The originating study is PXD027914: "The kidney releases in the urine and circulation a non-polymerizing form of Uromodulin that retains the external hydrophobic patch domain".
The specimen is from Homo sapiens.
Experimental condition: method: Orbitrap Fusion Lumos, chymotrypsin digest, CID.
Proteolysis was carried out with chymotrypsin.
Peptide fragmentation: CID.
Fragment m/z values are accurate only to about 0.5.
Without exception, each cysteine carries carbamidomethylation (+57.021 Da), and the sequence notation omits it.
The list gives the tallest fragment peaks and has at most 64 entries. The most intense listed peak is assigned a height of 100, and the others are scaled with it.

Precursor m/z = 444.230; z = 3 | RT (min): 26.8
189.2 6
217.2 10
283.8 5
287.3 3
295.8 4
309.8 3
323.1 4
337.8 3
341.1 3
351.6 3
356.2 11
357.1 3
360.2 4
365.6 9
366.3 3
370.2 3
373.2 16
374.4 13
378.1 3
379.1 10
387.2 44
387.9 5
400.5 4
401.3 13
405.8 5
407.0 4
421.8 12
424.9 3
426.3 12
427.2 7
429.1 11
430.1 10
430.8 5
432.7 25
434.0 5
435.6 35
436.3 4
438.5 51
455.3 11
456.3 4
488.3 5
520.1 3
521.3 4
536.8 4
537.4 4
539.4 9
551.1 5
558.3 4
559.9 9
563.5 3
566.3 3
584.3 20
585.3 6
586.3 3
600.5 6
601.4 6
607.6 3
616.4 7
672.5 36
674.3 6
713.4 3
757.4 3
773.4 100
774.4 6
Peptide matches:
1. VLHNGPEEVSHL (confidence 99%)
Modified residues: none
Molecular formula: C58H91N17O19
Matched intensity: 19%
Cleavages seen: 6 of 11
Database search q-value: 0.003
Protein match: Macrophage-capping protein (CAPG, P40121)
Protein's organism: Homo sapiens
Neutral mass: 1329.668 Da
Order taken from the database: V1-L2, H3-G5, S10-L12
Ion assignments:
* 438.5 = precursor-H2O(3+)
* 584.3 = y5
* 455.3 = y4
* 356.2 = y3
* 559.9 = y10(2+)
* 585.3 = y5 iso1
* 456.3 = y4 iso1
* 521.3 = b5
* 357.1 = y3 iso1
* 713.4 = y6
* 566.3 = y5-H2O